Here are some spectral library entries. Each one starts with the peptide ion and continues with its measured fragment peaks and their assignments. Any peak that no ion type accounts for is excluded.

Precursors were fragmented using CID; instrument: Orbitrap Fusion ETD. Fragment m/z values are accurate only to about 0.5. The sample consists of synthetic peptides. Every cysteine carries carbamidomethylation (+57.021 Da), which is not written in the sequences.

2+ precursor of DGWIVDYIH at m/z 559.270
[158.99, 4] <Imm-W>
[341.05, 11] <b3-H2O>
[359.06, 65] <b3>
[360.14, 8] <b3+i>
[432.19, 8] <y3>
[454.18, 6] <b4-H2O>
[472.23, 63] <b4>
[547.22, 34] <y4>
[548.20, 8] <y4+i>
[550.28, 25] <p-H2O²⁺>
[571.23, 12] <b5>
[646.26, 95] <y5>
[647.27, 17] <y5+i>
[686.37, 5] <b6>
[759.38, 100] <y6>
[760.36, 22] <y6+i>
Est. probability: 0.99

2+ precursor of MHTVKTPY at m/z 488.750
[182.05, 2] <y1>
[269.05, 12] <b2>
[279.05, 4] <y2>
[380.22, 2] <y3>
[469.29, 7] <b4>
[479.85, 100] <p-H2O²⁺>
[607.22, 3] <y5>
[680.21, 3] <b6-H2O>
[698.36, 2] <b6>
[708.37, 12] <y6>
[709.35, 3] <y6+i>
[795.30, 4] <b7>
Est. probability: 0.99

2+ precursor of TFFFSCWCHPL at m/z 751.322
[249.04, 10] <b2>
[366.16, 9] <y3>
[396.18, 19] <b3>
[526.20, 16] <y4>
[543.22, 12] <b4>
[627.43, 56] <y9²⁺>
[712.30, 23] <y5>
[742.67, 100] <p-H2O²⁺>
[872.37, 12] <y6>
[959.37, 45] <y7>
[960.37, 17] <y7+i>
[1136.35, 10] <b8>
[1253.54, 24] <y9>
[1254.48, 13] <y9+i>
Est. probability: 0.99

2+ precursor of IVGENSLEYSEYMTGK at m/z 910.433
[436.14, 18] <y4>
[599.28, 28] <y5>
[600.27, 15] <b6>
[696.38, 22] <b7-NH3>
[713.39, 14] <b7>
[728.26, 33] <y6>
[815.32, 59] <y7>
[816.31, 32] <y7+i>
[825.37, 26] <b8-NH3>
[842.30, 18] <b8>
[853.73, 16] <y15²⁺>
[901.60, 85] <p-H2O²⁺>
[978.37, 94] <y8>
[979.30, 49] <y8+i>
[1107.40, 100] <y9>
[1108.36, 62] <y9+i>
[1220.48, 33] <y10>
[1307.50, 37] <y11>
[1308.49, 34] <y11+i>
[1421.55, 33] <y12>
[1422.59, 23] <y12+i>
[1607.61, 35] <y14>
[1608.58, 33] <y14+i>
Est. probability: 0.90

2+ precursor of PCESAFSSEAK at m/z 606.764
[218.09, 11] <y2>
[230.02, 11] <a2>
[258.02, 31] <b2>
[347.24, 2] <y3>
[359.09, 3] <a3>
[387.09, 27] <b3>
[434.20, 10] <y4>
[456.17, 2] <b4-H2O>
[474.14, 9] <b4>
[521.27, 22] <y5>
[522.26, 4] <y5+i>
[527.15, 5] <b5-H2O>
[545.14, 8] <b5>
[558.40, 23] <y10²⁺>
[597.61, 29] <p-H2O²⁺>
[668.29, 34] <y6>
[669.31, 6] <y6+i>
[674.17, 3] <b6-H2O>
[692.32, 9] <b6>
[739.32, 22] <y7>
[740.30, 5] <y7+i>
[761.27, 2] <b7-H2O>
[779.25, 4] <b7>
[808.35, 2] <y8-H2O>
[826.34, 61] <y8>
[827.34, 12] <y8+i>
[848.24, 2] <b8-H2O>
[937.34, 9] <y9-H2O>
[938.26, 2] <y9-H2O+i>
[955.40, 100] <y9>
[956.37, 24] <y9+i>
[977.32, 7] <b9-H2O>
[995.31, 13] <b9>
[996.31, 3] <b9+i>
[1048.36, 3] <b10-H2O>
[1066.35, 6] <b10>
[1098.46, 2] <y10-NH3>
[1115.40, 33] <y10>
[1116.38, 10] <y10+i>
Est. probability: 0.99

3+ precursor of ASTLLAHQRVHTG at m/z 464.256
[373.16, 2] <b4>
[405.66, 100] <b11³⁺>
[411.64, 13] <b8²⁺ or y11³⁺>
[458.28, 50] <p-H2O³⁺>
[509.78, 24] <y9²⁺>
[566.43, 20] <y10²⁺>
[569.42, 2] <y5>
[607.73, 12] <b11²⁺ or y11-H2O²⁺>
[617.00, 66] <y11²⁺>
[660.48, 13] <y12²⁺>
Est. probability: 0.99